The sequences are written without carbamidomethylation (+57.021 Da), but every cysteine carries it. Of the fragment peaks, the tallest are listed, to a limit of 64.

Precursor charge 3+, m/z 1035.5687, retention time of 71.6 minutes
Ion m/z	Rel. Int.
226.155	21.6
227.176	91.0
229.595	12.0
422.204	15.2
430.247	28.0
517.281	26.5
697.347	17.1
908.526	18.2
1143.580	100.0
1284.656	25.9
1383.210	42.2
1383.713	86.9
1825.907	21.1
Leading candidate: ILLPTSTAGSLPKPSWLAQPETLWSPWK (60%)
Fragment assignments:
226.16 → PK internal
227.18 → b2
430.25 → y3
517.28 → y4
908.53 → b18-18^2+
1143.58 → y9
1383.21 → y25^2+
1383.71 → y25^2+ 13C
1825.91 → y15

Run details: Digestion enzyme: trypsin. Spectra were acquired by HCD fragmentation; the instrument was Q Exactive HF.